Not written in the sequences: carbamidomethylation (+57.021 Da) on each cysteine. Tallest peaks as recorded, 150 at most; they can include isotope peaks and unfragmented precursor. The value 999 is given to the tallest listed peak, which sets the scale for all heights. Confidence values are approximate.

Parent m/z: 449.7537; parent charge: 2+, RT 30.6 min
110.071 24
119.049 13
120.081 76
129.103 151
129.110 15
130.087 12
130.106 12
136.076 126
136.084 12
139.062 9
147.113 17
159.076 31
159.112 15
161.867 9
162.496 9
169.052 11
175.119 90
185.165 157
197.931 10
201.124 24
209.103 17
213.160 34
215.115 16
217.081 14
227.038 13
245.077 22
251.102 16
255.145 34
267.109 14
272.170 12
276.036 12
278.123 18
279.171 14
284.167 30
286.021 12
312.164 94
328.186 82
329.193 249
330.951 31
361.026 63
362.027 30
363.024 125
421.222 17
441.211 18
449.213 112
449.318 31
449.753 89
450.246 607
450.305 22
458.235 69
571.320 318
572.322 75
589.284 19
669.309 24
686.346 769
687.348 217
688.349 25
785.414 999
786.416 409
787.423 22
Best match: LVDLQ[Deamidated]GPR (very strong)
Formula: C39H67N11O13; Explained intensity: 67%; Backbone bonds with an ion: 7 of 7; Stretches of unproven order: none
Marked peaks: y7 785.414; y6 686.346; y7 M+1 786.416; y5 571.320; y3 329.193; y6 M+1 687.348; a2 185.165; y3-NH3 312.164; y1 175.119; prec²⁺ 449.753; b3 328.186; y5 M+1 572.322; y4 458.235; y2-NH3 255.145; b2 213.160; y6 M+2 688.349; y7 M+2 787.423; y4-NH3 441.211; y2 272.170

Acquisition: The specimen is from Homo sapiens. Fragmentation | HCD.